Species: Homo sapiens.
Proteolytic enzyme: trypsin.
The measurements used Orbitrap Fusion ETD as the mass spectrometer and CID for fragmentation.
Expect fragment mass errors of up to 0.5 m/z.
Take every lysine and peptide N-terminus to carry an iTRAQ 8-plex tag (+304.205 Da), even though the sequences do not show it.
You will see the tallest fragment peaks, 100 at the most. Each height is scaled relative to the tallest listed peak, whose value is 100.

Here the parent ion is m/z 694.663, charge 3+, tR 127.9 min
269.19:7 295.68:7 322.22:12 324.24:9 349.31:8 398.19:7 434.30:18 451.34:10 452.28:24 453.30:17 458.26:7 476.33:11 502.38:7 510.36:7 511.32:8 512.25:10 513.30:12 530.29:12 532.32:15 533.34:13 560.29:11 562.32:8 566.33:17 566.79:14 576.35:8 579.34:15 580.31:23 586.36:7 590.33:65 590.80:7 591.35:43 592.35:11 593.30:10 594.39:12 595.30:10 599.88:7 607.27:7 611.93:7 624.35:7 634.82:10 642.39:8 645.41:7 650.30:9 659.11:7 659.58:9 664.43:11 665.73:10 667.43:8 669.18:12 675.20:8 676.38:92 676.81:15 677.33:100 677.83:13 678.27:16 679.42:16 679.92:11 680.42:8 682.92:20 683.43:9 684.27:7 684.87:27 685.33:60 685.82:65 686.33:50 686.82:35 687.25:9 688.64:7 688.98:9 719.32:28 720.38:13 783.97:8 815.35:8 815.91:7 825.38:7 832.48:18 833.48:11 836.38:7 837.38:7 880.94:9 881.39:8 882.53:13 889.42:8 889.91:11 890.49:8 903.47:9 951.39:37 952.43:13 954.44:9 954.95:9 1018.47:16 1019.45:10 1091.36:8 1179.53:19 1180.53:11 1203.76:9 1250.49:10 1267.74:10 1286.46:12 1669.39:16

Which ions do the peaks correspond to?
y2 +FR 322.22
y3 +M 453.30
y4 +H 590.33
y4++ 295.68
y5 +E 719.32
y6 +L 832.48
y7 +A 903.47
y7++ 452.28
y8 +D 1018.47
y9++ +L 566.33
y12+++ +EED 502.38
b1 +E 434.30
b5 836.38
b6 +D 951.39
b8 +LD 1179.53
b9 +A 1250.49
b13++ 880.94
b14++ +F 954.44
b3-H2O 560.29
y5 M+1 720.38
y6 M+1 833.48
b6 M+1 952.43
y8 M+1 1019.45
b8 M+1 1180.53

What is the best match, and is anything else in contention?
{"EGSEEDLDALEHMFR": "99%"}